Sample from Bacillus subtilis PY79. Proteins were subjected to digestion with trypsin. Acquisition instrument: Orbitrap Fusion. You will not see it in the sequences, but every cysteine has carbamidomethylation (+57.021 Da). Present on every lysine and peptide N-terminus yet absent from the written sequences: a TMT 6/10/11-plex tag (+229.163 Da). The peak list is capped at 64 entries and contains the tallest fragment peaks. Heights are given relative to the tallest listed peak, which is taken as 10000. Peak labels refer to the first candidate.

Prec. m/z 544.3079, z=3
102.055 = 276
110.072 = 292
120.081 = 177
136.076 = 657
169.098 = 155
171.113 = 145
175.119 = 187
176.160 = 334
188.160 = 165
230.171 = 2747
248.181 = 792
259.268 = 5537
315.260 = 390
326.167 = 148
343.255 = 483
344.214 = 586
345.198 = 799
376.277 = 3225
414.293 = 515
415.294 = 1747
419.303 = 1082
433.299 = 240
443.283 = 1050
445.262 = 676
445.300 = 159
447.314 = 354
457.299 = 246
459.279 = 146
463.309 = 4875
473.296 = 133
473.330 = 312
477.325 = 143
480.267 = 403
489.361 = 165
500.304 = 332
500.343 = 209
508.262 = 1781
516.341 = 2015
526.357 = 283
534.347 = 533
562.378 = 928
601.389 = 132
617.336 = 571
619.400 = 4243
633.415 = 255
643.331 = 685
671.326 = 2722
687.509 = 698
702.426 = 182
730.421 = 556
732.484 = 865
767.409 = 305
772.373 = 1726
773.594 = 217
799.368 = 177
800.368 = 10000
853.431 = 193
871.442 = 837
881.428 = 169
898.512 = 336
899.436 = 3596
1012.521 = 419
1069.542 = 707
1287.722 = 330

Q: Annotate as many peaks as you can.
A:
102.055 Imm-E
136.076 Imm-Y
171.113 internal LG
230.171 whole tag
345.198 b1
376.277 y1
445.300 y2-H2O
463.309 y2
480.267 a2
508.262 b2
562.378 y3
601.389 y4-H2O
619.400 y4
643.331 a3
671.326 b3
732.484 y5
772.373 a4
800.368 b4
871.442 a5
881.428 b5-H2O
899.436 b5
1012.521 b6
1069.542 b7

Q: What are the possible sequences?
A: DYYEVLGVSK
P(correct): 99%